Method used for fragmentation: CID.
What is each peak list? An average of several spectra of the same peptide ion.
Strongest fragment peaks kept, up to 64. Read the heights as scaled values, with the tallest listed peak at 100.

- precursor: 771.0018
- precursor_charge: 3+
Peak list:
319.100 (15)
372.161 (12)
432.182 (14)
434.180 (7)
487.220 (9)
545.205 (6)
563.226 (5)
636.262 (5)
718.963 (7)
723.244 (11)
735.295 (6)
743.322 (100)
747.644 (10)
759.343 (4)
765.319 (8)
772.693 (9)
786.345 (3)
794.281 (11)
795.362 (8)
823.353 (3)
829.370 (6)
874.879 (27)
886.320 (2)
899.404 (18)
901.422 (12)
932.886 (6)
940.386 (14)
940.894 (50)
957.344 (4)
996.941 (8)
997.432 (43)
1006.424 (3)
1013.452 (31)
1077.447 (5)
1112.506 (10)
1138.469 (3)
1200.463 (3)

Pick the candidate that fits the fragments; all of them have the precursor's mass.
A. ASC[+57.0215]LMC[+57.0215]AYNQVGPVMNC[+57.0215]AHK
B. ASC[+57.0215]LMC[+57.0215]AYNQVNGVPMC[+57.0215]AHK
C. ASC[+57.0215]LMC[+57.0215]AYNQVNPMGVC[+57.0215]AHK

Result: B, ASC[+57.0215]LMC[+57.0215]AYNQVNGVPMC[+57.0215]AHK.

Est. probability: 0.99
Explained peaks: 743.32: y6, 1013.45: y9, 874.88: y15 2+, 899.40: y8, 319.10: b3, 940.39: y16 2+, 432.18: b4, 372.16: y6 2+, 794.28: b7, 723.24: b6, 1112.51: y10, 765.32: parent-NH3 3+, 996.94: y17 2+, 545.21: b5-H2O, 563.23: b5, 957.34: b8, 759.34: y13 2+, 786.35: y14-NH3 2+